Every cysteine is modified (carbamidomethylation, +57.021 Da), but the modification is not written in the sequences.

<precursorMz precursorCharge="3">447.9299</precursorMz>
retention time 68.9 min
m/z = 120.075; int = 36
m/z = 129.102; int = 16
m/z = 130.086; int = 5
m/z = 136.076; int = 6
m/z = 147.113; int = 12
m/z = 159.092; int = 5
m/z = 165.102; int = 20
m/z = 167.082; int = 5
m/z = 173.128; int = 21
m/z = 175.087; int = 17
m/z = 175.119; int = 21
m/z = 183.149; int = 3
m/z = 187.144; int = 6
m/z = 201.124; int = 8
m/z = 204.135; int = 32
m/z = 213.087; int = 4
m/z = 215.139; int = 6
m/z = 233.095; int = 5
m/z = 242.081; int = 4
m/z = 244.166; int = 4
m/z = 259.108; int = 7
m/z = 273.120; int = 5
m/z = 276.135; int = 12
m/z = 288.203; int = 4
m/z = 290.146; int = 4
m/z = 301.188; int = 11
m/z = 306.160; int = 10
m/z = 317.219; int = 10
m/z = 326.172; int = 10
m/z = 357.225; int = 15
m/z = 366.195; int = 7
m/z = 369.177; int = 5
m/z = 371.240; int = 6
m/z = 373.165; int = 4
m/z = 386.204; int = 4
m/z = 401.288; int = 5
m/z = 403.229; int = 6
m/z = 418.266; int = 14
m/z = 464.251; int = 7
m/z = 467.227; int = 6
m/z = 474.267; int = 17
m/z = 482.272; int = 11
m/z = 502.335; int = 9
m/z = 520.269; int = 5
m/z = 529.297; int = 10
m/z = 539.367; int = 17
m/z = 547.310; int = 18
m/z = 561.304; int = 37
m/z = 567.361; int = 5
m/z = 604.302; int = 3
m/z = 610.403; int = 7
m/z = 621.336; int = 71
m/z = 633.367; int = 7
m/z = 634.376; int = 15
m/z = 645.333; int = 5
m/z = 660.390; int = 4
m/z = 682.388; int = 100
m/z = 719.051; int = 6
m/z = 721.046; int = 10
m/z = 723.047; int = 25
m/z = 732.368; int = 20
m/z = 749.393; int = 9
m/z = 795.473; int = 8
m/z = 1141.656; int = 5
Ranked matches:
1) SLRPLDIETIGK: very strong, 99%
Modified residues: none
Calculated mass: 1340.7664 Da
Mass error: +1.1 ppm
Intensity explained: 40%
Backbone bonds with an ion: 9 of 11
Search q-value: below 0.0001
Observed mass: 1340.768 Da
Interpreted peaks: 129.102: y1-H2O, 130.086: y1-NH3, 147.113: y1, 173.128: a2, 201.124: b2, 204.135: y2, 317.219: y3, 326.172: int. PLD, 357.225: b3, 418.266: y4, 482.272: int. RPLD, 529.297: y5-H2O, 539.367: a5, 547.310: y5, 567.361: b5, 660.390: y6, 682.388: b6, 795.473: b7, 1141.656: y10

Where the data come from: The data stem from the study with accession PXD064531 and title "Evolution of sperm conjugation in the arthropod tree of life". Experimental condition: organism: Cuerna striata; material: spermatostyles (pooled from several males); extract: SDS-PAGE gel slice, in-gel tryptic digest; fraction: gel slice 2. The proteins were cleaved with trypsin. Which instrument? Orbitrap Fusion Lumos.